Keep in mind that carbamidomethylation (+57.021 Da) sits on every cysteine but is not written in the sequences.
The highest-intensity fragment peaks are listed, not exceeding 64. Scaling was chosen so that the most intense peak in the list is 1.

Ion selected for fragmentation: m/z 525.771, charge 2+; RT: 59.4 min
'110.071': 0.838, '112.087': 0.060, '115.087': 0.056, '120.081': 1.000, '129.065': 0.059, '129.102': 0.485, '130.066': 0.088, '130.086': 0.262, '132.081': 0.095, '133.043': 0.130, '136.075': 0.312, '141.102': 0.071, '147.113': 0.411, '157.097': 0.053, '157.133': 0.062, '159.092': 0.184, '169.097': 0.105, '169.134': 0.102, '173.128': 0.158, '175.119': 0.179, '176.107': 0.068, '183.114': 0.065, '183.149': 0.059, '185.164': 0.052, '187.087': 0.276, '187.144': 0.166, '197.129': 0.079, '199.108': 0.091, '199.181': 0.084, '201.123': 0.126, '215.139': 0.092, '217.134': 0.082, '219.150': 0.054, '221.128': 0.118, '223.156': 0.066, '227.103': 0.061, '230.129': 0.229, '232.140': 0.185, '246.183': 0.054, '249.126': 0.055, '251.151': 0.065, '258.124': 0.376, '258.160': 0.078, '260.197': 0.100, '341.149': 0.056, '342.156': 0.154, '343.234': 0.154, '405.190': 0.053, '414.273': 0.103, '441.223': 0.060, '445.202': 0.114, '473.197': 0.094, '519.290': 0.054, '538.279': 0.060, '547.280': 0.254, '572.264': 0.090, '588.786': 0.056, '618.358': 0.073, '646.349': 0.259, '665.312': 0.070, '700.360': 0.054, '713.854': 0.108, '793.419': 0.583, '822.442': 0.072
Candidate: AWFVSLDGR
Posterior probability: 98%
Molecular formula: C49H71N13O13 | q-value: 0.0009 | Observed mass: 1049.527 Da
Ion assignments:
120.08: imm F
793.42: y7
258.12: b2
646.35: y6
547.28: y5
230.13: a2
232.14: y2
159.09: imm W
175.12: y1
112.09: imm R-NH3
405.19: b3

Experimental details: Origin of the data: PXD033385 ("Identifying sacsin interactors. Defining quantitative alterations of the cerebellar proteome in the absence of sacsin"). Species in the dataset: Homo sapiens and Mus musculus. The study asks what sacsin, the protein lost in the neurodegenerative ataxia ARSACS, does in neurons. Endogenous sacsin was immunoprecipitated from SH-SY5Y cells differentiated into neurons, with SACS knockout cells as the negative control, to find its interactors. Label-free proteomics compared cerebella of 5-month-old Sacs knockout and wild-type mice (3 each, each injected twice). Conditions of this sample: strain: C57BL/6; material: cerebellum; genotype: Sacs knockout; extract: whole tissue lysate (8 M urea); method: Orbitrap Exploris 480. Peptides were generated by digestion with trypsin. Acquired with HCD fragmentation.